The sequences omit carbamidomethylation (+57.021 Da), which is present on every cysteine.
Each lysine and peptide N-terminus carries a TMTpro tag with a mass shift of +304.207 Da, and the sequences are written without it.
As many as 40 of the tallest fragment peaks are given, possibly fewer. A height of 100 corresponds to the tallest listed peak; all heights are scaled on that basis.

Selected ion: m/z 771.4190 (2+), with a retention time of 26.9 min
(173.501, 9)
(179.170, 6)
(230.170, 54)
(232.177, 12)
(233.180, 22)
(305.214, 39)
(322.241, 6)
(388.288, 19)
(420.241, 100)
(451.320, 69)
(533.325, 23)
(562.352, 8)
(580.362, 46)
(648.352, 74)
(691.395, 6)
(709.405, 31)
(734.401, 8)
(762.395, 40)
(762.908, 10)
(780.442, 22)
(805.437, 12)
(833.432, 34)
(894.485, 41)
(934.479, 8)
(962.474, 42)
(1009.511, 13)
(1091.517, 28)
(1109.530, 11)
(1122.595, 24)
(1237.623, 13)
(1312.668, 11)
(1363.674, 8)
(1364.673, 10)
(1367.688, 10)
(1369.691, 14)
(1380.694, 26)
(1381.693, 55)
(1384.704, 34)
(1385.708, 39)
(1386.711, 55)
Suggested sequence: DLDNAEEK
Confidence: high, 99%
Mods: only the fixed ones
Molecular formula: C53[13C]14H110N12[15N]4O24
Monoisotopic mass: 1540.8230 Da
Explained intensity: 62%
Protein: RAB GTPase activating protein 1 (Rabgap1, D3ZX42)
Residues: 869-876
Precursor neutral mass: 1540.823 Da
Explained peaks: tag ion = 305.214 | b1 = 420.241 | y1 = 451.320 | b2 = 533.325 | y2-H2O = 562.352 | y2 = 580.362 | b3 = 648.352 | y3-H2O = 691.395 | y3 = 709.405 | a4 = 734.401 | b4 = 762.395 | precursor-NH3++ = 762.908 | y4 = 780.442 | a5 = 805.437 | b5 = 833.432 | y5 = 894.485 | a6 = 934.479 | b6 = 962.474 | y6 = 1009.511 | b7 = 1091.517 | y7 = 1122.595

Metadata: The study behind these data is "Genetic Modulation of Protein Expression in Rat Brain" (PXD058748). Source species: Rattus norvegicus. Recorded for this sample: material: whole brain. The protease here was trypsin. Peptides were fragmented with HCD and the spectra were recorded on Orbitrap Fusion.